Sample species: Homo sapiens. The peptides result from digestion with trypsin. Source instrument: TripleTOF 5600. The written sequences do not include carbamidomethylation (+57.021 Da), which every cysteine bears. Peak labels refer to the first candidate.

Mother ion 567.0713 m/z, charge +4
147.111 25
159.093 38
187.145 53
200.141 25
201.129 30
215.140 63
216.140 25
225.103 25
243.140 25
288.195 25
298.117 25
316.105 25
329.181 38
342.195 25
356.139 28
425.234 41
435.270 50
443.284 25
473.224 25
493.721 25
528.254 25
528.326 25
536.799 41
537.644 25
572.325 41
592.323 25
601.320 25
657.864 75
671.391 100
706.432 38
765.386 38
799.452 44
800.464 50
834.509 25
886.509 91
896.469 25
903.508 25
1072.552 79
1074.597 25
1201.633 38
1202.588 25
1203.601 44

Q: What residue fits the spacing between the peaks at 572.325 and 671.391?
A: The spacing of 99.066 matches valine (V), whose residue mass is 99.068.

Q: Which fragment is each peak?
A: 435.270 y3, 572.325 y4, 671.391 y5, 799.452 y6, 1072.552 y8, 1201.633 y9, 601.320 y9^2+, 657.864 y10^2+, 215.140 b2, 329.181 b3, 903.508 y15-H2O^2+, 425.234 b4-NH3, 834.509 b8-H2O, 187.145 a2, 159.093 imm(W)

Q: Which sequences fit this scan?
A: TLNIPVLTVIEWSQVHFLR
Confidence: confident